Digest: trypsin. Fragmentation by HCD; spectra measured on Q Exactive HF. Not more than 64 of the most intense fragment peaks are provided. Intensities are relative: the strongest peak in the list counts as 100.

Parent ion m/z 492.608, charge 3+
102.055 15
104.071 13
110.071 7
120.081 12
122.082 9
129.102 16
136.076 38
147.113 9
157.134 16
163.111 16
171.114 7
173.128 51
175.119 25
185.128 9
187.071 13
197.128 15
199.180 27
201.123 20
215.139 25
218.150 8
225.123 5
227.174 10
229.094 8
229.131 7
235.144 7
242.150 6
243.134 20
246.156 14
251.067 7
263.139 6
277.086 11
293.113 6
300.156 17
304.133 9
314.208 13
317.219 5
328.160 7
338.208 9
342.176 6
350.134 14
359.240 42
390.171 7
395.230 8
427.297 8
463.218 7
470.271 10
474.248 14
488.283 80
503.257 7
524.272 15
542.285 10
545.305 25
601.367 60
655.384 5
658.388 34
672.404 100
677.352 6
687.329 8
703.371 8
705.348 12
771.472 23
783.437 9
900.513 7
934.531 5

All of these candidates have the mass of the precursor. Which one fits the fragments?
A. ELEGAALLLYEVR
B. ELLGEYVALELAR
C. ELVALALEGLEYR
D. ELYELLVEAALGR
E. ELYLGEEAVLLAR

The answer is B. Count the b and y ions that match: 2 for A, 11 for B, 2 for C, 2 for D and 7 for E.

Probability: 99%
Ion assignments: y6 (672.40), y4 (488.28), y5 (601.37), y3 (359.24), Imm-Y (136.08), internal-LL-CO (199.18), a2 (215.14), y1 (175.12), y7 (771.47), b2 (243.13), internal-LGE (300.16), internal-AL-CO (157.13), a1 (102.06), b5-H2O (524.27), internal-GEY (350.13), y2 (246.16), internal-GE (187.07), b6 (705.35), internal-LL (227.17), b5 (542.29), y4-H2O (470.27), b3-H2O (338.21), internal-AL (185.13), b4-H2O (395.23), b6-H2O (687.33), y2-NH3 (229.13), internal-LG (171.11), internal-YV-CO (235.14), internal-LGEY (463.22), a6 (677.35), internal-EY (293.11), internal-YV (263.14), b2-H2O (225.12), y6-NH3 (655.38), y8 (934.53)